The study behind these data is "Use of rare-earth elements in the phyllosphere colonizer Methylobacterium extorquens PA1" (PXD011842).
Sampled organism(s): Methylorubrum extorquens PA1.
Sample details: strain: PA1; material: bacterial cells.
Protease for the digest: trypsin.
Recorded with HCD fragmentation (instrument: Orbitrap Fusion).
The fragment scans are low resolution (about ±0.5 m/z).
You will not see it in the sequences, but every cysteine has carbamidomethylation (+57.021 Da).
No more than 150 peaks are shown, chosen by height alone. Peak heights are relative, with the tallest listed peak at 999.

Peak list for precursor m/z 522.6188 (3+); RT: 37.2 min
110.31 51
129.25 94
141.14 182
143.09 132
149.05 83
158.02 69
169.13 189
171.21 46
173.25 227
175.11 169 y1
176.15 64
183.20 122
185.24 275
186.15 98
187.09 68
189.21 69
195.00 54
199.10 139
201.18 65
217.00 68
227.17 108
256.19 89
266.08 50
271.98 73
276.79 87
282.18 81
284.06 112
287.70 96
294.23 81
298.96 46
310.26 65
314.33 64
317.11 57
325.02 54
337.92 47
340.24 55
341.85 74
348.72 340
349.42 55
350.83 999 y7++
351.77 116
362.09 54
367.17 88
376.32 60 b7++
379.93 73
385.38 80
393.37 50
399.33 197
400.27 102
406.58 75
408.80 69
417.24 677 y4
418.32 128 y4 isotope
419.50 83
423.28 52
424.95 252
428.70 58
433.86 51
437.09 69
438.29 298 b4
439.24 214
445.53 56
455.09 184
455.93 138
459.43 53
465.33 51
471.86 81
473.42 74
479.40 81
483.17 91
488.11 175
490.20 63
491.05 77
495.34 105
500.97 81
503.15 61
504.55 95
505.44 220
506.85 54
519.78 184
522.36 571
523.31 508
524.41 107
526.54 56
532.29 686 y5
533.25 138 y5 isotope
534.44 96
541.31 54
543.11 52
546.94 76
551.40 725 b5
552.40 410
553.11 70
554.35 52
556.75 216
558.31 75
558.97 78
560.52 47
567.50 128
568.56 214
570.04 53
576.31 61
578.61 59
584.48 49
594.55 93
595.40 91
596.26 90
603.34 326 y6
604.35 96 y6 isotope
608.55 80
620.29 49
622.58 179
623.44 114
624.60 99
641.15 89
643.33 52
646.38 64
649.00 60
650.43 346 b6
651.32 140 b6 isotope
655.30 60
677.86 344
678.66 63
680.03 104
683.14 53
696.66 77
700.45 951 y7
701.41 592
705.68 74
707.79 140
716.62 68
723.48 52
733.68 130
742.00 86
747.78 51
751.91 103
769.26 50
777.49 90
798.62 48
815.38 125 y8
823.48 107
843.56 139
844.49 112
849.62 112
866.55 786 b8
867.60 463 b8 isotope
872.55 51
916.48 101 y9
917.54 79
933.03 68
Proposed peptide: RPALIVTDPADGGQR
Assignment confidence: secure
Next best: none
Elemental formula: C66H112N22O22; Share of listed intensity explained: 34%; Bonds covered: 9 of 14; Order taken from the database: R1-L4, G12-Q14